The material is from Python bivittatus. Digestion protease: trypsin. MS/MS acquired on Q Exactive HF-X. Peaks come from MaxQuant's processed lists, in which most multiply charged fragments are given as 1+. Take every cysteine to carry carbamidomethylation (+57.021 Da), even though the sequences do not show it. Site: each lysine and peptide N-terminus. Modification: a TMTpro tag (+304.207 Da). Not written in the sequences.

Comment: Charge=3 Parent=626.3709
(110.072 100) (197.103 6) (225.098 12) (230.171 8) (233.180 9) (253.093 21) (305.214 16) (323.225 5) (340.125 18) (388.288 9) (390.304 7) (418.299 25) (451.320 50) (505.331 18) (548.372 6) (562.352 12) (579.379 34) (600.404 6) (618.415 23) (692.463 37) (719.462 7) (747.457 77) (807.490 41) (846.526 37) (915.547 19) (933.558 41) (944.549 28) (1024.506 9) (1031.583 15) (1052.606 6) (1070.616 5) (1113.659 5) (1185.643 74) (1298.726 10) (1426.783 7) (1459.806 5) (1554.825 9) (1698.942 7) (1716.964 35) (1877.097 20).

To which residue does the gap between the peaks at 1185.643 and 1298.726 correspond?
The gap equals 113.083 and corresponds to leucine or isoleucine (L/I), which has a residue mass of 113.084.

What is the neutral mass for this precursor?
With 1.00728 as the proton mass, (m/z − 1.00728) × 3 = 1876.091 Da.

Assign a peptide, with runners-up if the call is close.
ISLEVSHDLQK
Assignment confidence: secure

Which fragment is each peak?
[(110.072, "immonium H"), (747.457, "b4"), (1185.643, "b8"), (451.320, "y1"), (807.490, "y4"), (933.558, "b6"), (692.463, "y3"), (846.526, "b5"), (579.379, "y2"), (944.549, "y5"), (418.299, "b1"), (618.415, "b3"), (253.093, "int(HD)"), (1877.097, "prec"), (915.547, "b6-18"), (505.331, "b2"), (340.125, "int(SHD)"), (305.214, "tag ion"), (1031.583, "y6"), (225.098, "int(SH)"), (562.352, "y2-17"), (1298.726, "b9"), (1426.783, "b10"), (390.304, "a1"), (719.462, "a4"), (1052.606, "b7-18"), (197.103, "int(SH-28)"), (600.404, "b3-18"), (1070.616, "b7"), (1459.806, "y10")]

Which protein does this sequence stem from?
Serpin H1 (SERPINH1, A0A9F2REF2), residues 311 to 321.

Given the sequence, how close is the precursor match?
The expected m/z is 626.3711, making the error -0.3 ppm.